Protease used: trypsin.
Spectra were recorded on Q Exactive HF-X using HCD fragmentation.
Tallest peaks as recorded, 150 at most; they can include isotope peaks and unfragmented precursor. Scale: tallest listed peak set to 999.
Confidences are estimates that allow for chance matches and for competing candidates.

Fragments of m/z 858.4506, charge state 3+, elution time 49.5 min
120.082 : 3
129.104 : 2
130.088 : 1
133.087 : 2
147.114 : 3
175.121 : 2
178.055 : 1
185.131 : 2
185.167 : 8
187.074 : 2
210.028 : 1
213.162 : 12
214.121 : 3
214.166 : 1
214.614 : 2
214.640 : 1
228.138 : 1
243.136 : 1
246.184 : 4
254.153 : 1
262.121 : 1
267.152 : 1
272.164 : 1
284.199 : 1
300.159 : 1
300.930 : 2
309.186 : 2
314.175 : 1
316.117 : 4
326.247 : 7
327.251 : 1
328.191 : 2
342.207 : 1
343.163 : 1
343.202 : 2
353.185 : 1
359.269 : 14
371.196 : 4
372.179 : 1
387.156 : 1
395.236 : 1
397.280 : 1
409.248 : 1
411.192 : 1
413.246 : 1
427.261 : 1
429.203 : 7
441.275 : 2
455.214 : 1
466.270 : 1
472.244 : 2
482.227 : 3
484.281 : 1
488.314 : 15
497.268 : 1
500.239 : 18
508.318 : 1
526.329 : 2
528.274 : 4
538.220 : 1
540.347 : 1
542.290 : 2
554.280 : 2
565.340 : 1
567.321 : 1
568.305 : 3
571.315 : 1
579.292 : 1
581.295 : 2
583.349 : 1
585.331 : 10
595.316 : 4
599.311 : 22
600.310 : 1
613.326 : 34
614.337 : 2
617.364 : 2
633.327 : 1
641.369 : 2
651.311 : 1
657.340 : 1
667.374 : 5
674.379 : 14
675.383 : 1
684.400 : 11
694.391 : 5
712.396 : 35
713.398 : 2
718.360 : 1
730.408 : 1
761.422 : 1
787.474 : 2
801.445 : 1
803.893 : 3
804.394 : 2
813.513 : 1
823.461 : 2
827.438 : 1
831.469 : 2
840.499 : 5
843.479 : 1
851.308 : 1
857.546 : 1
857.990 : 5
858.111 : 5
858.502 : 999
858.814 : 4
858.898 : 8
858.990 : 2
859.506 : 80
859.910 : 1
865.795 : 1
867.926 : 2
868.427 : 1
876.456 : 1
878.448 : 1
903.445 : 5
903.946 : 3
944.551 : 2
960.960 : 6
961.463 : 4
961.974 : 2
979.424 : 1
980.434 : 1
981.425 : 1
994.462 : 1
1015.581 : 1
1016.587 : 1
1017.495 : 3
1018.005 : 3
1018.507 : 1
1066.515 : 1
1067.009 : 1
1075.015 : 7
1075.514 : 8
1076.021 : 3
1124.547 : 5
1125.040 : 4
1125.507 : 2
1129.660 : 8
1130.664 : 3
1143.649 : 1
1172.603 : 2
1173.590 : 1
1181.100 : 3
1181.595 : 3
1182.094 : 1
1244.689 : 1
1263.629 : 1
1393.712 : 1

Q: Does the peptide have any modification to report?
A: No modifications to list.

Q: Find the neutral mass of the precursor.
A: 2572.330 Da, where the mass equals 3 times (m/z − 1.00728).

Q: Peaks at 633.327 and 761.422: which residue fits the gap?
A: Delta = 128.095; match: lysine (K) (residue mass 128.095).

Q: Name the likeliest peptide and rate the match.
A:
#1 VLLVDIDAQGNATSGSGVDKSELER (99%)

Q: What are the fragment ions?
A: 175.121 = y1+; 633.327 = y5+; 761.422 = y6+; 876.456 = y7+; 1263.629 = y12+; 718.360 = y14++; 803.893 = y16++; 867.926 = y17++; 903.445 = y18++; 960.960 = y19++; 1017.495 = y20++; 1075.015 = y21++; 1124.547 = y22++; 1181.100 = y23++; 213.162 = b2+; 326.247 = b3+; 540.347 = b5+; 185.167 = a2+; 214.166 = b2+ M+1; 327.251 = b3+ M+1; 804.394 = y16++ M+1; 868.427 = y17++ M+1; 903.946 = y18++ M+1; 961.463 = y19++ M+1; 1018.005 = y20++ M+1; 1018.507 = y20++ M+2; 1075.514 = y21++ M+1; 1076.021 = y21++ M+2; 1125.040 = y22++ M+1; 1181.595 = y23++ M+1; 1182.094 = y23++ M+2